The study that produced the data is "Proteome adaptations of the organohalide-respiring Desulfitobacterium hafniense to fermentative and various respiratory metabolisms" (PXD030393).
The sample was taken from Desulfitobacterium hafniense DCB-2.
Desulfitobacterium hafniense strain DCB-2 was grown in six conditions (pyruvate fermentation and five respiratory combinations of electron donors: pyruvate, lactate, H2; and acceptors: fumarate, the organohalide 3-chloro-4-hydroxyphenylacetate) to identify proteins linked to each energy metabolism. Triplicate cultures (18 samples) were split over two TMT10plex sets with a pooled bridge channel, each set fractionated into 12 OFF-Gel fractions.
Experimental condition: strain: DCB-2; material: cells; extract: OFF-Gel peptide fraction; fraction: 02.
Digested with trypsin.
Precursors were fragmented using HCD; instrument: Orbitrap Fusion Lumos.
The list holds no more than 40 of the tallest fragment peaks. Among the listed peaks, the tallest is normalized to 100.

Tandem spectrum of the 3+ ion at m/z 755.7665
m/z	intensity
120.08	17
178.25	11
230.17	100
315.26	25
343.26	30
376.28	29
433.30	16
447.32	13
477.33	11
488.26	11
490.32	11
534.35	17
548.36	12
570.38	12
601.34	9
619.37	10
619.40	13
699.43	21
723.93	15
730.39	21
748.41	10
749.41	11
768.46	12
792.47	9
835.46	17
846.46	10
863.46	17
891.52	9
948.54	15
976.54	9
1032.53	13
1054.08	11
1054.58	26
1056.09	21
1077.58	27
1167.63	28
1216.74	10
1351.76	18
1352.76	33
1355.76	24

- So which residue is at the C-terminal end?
  Residue: lysine (K).

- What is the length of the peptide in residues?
  Residues: 15.

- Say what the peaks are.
  * 376.28 = y1 +K(+229.16)
* 477.33 = y2 +T
* 792.47 = y5 +SEV
* 1216.74 = y9
* 768.46 = y11++ +YR
* 488.26 = b2 +(+229.16)-EE
* 601.34 = b3 +L
* 730.39 = b4 +E
* 1032.53 = b6-NH3
* 230.17 = intact tag

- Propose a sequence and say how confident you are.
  {"(+229.16)-EELEYRPLTLSEVTK(+229.16)": "99%"}

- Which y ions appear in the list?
  y1, y2, y5, y9 and y11.